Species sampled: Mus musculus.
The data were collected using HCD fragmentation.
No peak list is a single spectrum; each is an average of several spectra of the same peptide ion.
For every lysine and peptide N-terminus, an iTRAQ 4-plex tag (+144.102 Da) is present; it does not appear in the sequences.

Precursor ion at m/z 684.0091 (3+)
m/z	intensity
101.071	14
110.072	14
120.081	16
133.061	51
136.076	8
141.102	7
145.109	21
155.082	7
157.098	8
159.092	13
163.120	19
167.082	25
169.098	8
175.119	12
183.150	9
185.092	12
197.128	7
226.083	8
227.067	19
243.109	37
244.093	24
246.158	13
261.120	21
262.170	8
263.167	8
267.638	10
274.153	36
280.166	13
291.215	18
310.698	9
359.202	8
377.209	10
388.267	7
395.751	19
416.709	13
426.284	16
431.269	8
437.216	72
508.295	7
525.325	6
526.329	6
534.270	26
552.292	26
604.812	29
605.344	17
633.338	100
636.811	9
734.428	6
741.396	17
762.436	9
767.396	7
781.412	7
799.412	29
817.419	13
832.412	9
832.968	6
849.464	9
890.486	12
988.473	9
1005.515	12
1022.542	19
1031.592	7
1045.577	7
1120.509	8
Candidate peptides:
1) EYPVPSLPTRQS[+79.9663]PLQN (confidence 0.90)
2) EYPVPSLPT[+79.9663]RQSPLQN (confidence 0.05)
The peaks do not settle the modification site.
Matched intensity: 56%
Peak assignments, assuming the first: 133.061 y1, 261.120 y2, 1120.509 y9, 274.153 b1, 437.216 b2, 534.270 b3, 633.338 b4, 817.419 b6, 243.109 y2-18, 244.093 y2-17, 1022.542 y9-98, 799.412 b6-18, 741.396 b12-98(2+), 246.158 a1, 605.344 a4, 157.098 PS-28 internal, 167.082 PS-18 internal, 185.092 PS internal, 197.128 PV internal, 101.071 Q immonium, 136.076 Y immonium, 145.109 intact tag